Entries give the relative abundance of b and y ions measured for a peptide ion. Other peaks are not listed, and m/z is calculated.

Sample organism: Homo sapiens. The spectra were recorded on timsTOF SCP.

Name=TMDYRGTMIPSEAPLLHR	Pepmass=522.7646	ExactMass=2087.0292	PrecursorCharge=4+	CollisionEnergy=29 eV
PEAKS
* mz=312.178 int=100 y2
* mz=318.203 int=77 y5^2
* mz=334.147 int=50 b5^2
* mz=425.262 int=56 y3
* mz=510.285 int=61 y9^2
* mz=535.244 int=62 b9^2
* mz=538.346 int=87 y4
* mz=635.399 int=84 y5
* mz=667.287 int=64 b5
* mz=706.436 int=55 y6
* mz=724.308 int=50 b6
* mz=825.356 int=69 b7
* mz=922.510 int=41 y8
* mz=956.396 int=19 b8
END

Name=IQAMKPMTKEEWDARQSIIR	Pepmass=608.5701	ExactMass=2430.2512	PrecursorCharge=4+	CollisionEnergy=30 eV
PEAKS
* mz=242.150 int=39 b2
* mz=401.287 int=19 y3
* mz=422.262 int=68 y7^2
* mz=444.228 int=25 b4
* mz=479.775 int=64 y8^2
* mz=488.319 int=17 y4
* mz=572.323 int=25 b5
* mz=572.815 int=75 y9^2
* mz=616.378 int=74 y5
* mz=637.336 int=55 y10^2
* mz=701.857 int=100 y11^2
* mz=765.905 int=10 y12^2
* mz=843.516 int=36 y7
* mz=930.475 int=52 y15^2
END

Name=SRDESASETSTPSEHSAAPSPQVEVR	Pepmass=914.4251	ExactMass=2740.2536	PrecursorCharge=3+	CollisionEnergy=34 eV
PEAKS
* mz=359.167 int=100 b3
* mz=795.897 int=28 y15^2
* mz=911.495 int=86 y8
* mz=915.890 int=18 b18^2
* mz=1053.569 int=27 y10
* mz=1151.481 int=21 b11
* mz=1464.609 int=43 b14
END

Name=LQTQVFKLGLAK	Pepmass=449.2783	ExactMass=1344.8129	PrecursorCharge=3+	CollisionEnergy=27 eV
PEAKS
* mz=218.150 int=75 y2
* mz=331.234 int=25 y3
* mz=343.198 int=60 b3
* mz=388.255 int=100 y4
* mz=388.755 int=10 y7^2
* mz=471.256 int=26 b4
* mz=501.340 int=51 y5
* mz=552.842 int=19 y10^2
* mz=629.434 int=72 y6
* mz=776.503 int=43 y7
* mz=845.488 int=22 b7
* mz=875.571 int=35 y8
* mz=1003.630 int=29 y9
END

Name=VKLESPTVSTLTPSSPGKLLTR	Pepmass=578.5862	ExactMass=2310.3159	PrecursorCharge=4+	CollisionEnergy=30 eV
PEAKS
* mz=389.251 int=73 y3
* mz=392.756 int=69 y7^2
* mz=436.272 int=93 y8^2
* mz=470.297 int=53 b4
* mz=479.788 int=9 y9^2
* mz=502.335 int=83 y4
* mz=528.314 int=71 y10^2
* mz=557.329 int=55 b5
* mz=578.335 int=21 b11^2
* mz=578.838 int=100 y11^2
* mz=630.430 int=23 y5
* mz=654.382 int=49 b6
* mz=677.385 int=50 b13^2
* mz=687.451 int=35 y6
* mz=729.420 int=45 y14^2
* mz=755.430 int=69 b7
* mz=778.954 int=97 y15^2
* mz=784.504 int=51 y7
* mz=871.536 int=59 y8
* mz=878.004 int=45 y17^2
* mz=905.501 int=44 b18^2
* mz=941.530 int=26 b9
* mz=958.568 int=50 y9
* mz=1055.621 int=37 y10
END